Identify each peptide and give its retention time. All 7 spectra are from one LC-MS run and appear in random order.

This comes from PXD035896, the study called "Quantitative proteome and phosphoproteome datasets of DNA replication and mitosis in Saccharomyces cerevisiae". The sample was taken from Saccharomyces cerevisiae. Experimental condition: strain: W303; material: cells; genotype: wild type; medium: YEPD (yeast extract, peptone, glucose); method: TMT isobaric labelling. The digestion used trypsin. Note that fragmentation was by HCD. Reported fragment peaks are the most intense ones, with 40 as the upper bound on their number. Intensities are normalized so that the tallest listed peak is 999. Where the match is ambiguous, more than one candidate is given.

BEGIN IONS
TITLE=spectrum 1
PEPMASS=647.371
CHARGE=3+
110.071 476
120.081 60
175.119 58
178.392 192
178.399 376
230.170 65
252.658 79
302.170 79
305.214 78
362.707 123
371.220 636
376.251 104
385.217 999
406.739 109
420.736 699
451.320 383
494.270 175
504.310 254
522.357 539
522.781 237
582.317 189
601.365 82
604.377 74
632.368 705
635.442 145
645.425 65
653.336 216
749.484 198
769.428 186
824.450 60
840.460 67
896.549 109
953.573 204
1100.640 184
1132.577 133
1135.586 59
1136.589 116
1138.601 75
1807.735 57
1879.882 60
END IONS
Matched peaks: 110.07 is Imm-H; 120.08 is Imm-F; 305.21 is tag ion; 376.25 is b1; 385.22 is b4²⁺; 420.74 is b5²⁺; 451.32 is y1; 494.27 is b6²⁺; 504.31 is b2; 522.36 is y2; 522.78 is b7²⁺; 604.38 is a3; 632.37 is b3; 635.44 is y3; 653.34 is b9²⁺; 749.48 is y4; 769.43 is b4; 840.46 is b5; 896.55 is y5; 953.57 is y6; 1100.64 is y7
Proposed sequence: (+304.21)-AQQHAFGFNIAK(+304.21) (99%)
Recorded at 27.9 min

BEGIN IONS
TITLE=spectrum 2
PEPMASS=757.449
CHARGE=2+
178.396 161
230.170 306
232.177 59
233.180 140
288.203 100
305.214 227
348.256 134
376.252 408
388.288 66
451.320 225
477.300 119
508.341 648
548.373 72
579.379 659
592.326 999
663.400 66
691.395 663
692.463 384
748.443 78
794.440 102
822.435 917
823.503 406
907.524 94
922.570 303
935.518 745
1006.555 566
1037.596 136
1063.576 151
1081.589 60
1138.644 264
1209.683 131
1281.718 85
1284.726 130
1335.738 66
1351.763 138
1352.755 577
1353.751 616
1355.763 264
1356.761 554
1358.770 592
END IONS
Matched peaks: 305.21 is tag ion; 348.26 is a1; 376.25 is b1; 451.32 is y1; 477.30 is b2; 508.34 is y2; 579.38 is y3; 592.33 is b3; 663.40 is a4; 691.40 is b4; 692.46 is y4; 748.44 is precursor-H2O²⁺; 794.44 is a5; 822.44 is b5; 823.50 is y5; 907.52 is a6; 922.57 is y6; 935.52 is b6; 1006.56 is b7; 1037.60 is y7; 1063.58 is b8; 1138.64 is y8
Proposed sequence: (+304.21)-ATDVMLAGK(+304.21) (99%)
Recorded at 25.2 min

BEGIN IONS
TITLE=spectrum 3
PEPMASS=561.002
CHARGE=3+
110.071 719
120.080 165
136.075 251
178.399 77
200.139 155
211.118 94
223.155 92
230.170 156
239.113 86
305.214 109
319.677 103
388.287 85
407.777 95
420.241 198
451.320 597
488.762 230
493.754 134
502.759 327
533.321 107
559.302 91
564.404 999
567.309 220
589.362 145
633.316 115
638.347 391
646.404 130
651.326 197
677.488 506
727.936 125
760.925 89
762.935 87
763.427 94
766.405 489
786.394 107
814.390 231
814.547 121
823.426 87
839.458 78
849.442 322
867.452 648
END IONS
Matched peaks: 110.07 is Imm-H; 120.08 is Imm-F; 211.12 is int. TH-CO; 239.11 is int. TH; 305.21 is tag ion; 407.78 is y4²⁺; 420.24 is b1; 451.32 is y1; 493.75 is b6-H2O²⁺; 502.76 is b6²⁺; 559.30 is b7²⁺; 564.40 is y2; 567.31 is b2; 638.35 is b3; 677.49 is y3; 766.41 is b4; 814.55 is y4; 839.46 is a5; 849.44 is b5-H2O; 867.45 is b5
Proposed sequence: (+304.21)-DFAQTHILK(+304.21) (99%)
Recorded at 24.3 min

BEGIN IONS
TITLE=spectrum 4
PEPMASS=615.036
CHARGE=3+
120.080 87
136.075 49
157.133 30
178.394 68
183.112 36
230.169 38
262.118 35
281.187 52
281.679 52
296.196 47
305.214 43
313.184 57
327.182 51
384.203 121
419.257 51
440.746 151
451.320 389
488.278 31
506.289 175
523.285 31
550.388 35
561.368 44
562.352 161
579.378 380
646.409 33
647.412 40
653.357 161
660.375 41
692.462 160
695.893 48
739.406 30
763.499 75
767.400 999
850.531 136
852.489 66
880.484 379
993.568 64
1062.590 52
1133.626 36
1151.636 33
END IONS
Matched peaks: 120.08 is Imm-F; 262.12 is int. FN; 281.68 is y2-NH3²⁺; 305.21 is tag ion; 313.18 is int. AIQ; 419.26 is b1; 451.32 is y1; 488.28 is b2-H2O; 506.29 is b2; 561.37 is y2-H2O; 562.35 is y2-NH3; 579.38 is y2; 653.36 is b3; 692.46 is y3; 739.41 is a4; 763.50 is y4; 767.40 is b4; 850.53 is y5; 852.49 is a5; 880.48 is b5; 993.57 is b6; 1062.59 is b7-H2O; 1133.63 is b8-H2O; 1151.64 is b8
Proposed sequence: (+304.21)-NSFNILSAIQK(+304.21) (99%)
Recorded at 61.1 min

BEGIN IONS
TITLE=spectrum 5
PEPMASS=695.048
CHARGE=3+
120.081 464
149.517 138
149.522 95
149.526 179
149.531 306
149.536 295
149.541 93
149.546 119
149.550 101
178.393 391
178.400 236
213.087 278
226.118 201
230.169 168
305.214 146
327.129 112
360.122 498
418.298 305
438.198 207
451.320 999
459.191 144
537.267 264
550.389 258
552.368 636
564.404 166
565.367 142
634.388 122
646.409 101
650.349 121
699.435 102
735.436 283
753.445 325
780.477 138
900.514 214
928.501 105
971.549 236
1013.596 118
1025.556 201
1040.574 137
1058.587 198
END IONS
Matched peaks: 120.08 is Imm-F; 213.09 is int. PD; 305.21 is tag ion; 327.13 is int. PDN; 418.30 is b1; 451.32 is y1; 552.37 is y2; 565.37 is b2; 634.39 is b3-H2O; 699.44 is y3; 735.44 is b4-H2O; 753.45 is b4; 900.51 is b5; 928.50 is y5; 971.55 is b6; 1025.56 is y6; 1040.57 is b7-H2O; 1058.59 is b7
Proposed sequence: (+304.21)-IFSTFASPDNFTK(+304.21) (99%)
Recorded at 63.6 min

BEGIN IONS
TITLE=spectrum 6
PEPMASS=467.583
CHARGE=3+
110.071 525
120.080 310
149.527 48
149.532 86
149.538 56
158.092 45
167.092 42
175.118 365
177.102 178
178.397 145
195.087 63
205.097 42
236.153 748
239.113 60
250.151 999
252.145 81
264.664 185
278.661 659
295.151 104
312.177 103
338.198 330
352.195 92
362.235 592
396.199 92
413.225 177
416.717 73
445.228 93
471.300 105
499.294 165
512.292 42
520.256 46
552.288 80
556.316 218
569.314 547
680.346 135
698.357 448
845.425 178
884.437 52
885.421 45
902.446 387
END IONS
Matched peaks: 110.07 is Imm-H; 120.08 is Imm-F; 158.09 is y1-NH3; 167.09 is int. HG-CO; 175.12 is y1; 177.10 is int. GF-CO; 195.09 is int. HG; 205.10 is int. GF; 239.11 is int. TH; 250.15 is b2²⁺; 278.66 is b3²⁺; 295.15 is y2-NH3; 312.18 is y2; 352.20 is b4²⁺; 362.24 is b1; 396.20 is y3-NH3; 413.23 is y3; 416.72 is b5²⁺; 445.23 is b6²⁺; 471.30 is a2; 499.29 is b2; 512.29 is y4; 520.26 is y9²⁺; 552.29 is y5-NH3; 556.32 is b3; 569.31 is y5; 680.35 is y6-H2O; 698.36 is y6; 845.43 is y7; 884.44 is y8-H2O; 885.42 is y8-NH3; 902.45 is y8
Proposed sequence: (+304.21)-GHGFEGVTHR (99%)
Recorded at 5.5 min

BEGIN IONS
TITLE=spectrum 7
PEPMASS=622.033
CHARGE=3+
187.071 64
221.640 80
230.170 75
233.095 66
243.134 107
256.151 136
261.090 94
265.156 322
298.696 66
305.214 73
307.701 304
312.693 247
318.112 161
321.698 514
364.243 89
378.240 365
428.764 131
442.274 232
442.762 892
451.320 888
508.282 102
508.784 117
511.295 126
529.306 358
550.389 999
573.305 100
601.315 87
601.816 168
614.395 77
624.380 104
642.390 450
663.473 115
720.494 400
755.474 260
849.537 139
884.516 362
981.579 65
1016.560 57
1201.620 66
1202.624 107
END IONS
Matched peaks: 187.07 is int. EG; 221.64 is b1²⁺; 233.10 is int. EM-CO; 243.13 is int. LE; 256.15 is b2-H2O²⁺; 261.09 is int. EM; 265.16 is b2²⁺; 305.21 is tag ion; 312.69 is b3-H2O²⁺; 318.11 is int. MEG; 321.70 is b3²⁺; 378.24 is b4²⁺; 442.27 is b1; 442.76 is b5²⁺; 451.32 is y1; 508.28 is b6²⁺; 508.78 is b6²⁺ 13C; 511.30 is b2-H2O; 529.31 is b2; 550.39 is y2; 601.32 is b8²⁺; 614.40 is a3; 624.38 is b3-H2O; 642.39 is b3; 663.47 is y3; 720.49 is y4; 755.47 is b4; 849.54 is y5; 884.52 is b5; 1201.62 is b8
Proposed sequence: (+304.21)-HSLLEMEGIVK(+304.21) (99%)
Recorded at 40.8 min